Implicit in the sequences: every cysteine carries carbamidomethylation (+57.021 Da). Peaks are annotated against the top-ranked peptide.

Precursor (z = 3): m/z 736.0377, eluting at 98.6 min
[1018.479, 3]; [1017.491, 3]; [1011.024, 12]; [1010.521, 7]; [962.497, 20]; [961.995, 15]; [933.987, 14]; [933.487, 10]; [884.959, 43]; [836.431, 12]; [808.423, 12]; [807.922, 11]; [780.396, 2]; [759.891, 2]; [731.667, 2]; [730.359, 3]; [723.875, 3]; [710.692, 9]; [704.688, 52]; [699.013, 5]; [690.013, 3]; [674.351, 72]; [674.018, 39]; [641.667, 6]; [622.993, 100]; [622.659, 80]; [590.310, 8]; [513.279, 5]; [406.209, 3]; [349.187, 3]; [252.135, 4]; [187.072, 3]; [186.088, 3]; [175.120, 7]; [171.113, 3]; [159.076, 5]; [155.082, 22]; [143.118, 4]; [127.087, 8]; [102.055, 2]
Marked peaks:
- imm E, 102.055
- a(2), 159.076
- y(1), 175.120
- b(2), 187.072
- y(21)³⁺, 641.667
- y(22)³⁺, 674.018
- y(22)³⁺ 13C, 674.351
- y(15)²⁺, 723.875
- parent-NH3³⁺, 730.359
- y(8), 780.396
- y(17)²⁺, 807.922
- y(17)²⁺ 13C, 808.423
- y(18)²⁺, 836.431
- y(19)²⁺, 884.959
- y(20)²⁺, 933.487
- y(20)²⁺ 13C, 933.987
- y(21)²⁺, 961.995
- y(21)²⁺ 13C, 962.497
- y(22)²⁺, 1010.521
- y(22)²⁺ 13C, 1011.024
Peptide: GEPGPPGPAGERGPIGPAGPPGER - probable
Chemical formula: C95H148N30O31; Calculated monoisotopic mass: 2205.0927 Da; Precursor mass error: -0.6 ppm; Backbone bonds with an ion: 9 of 23; Species: Homo sapiens; Neutral mass: 2205.091 Da

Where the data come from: The sample was prepared from Homo sapiens. Recorded for this sample: material: cells; extract: HLA class I bound peptides (immunoprecipitation); fraction: SCX fraction 2. The experiment used HCD for fragmentation.